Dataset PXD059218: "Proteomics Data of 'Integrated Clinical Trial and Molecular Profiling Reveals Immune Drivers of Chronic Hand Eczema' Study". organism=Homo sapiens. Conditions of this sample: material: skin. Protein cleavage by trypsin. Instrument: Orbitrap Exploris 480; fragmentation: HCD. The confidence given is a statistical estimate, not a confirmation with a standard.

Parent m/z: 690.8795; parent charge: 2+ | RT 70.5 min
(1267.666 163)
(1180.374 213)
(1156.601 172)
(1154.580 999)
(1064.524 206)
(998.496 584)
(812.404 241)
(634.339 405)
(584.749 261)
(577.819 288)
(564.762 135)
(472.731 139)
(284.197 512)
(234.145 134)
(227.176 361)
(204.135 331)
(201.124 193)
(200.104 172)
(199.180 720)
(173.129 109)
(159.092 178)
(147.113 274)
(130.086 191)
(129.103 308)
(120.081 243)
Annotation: {"y1-H2O": 129.103, "y1-NH3": 130.086, "y1": 147.113, "immonium W": 159.092, "internal SL-CO": 173.129, "a2": 199.180, "internal SL": 201.124, "y2": 204.135, "b2": 227.176, "b3": 284.197, "y12^2+": 634.339, "y8": 812.404, "y9": 998.496, "y11": 1154.580, "y12": 1267.666}
Interpretation: ILGVWDTAVSLGK, carrying a sodium ion in place of a proton (+21.982 Da) at an undetermined site 90%
Species: Homo sapiens | Measured neutral mass: 1379.744 Da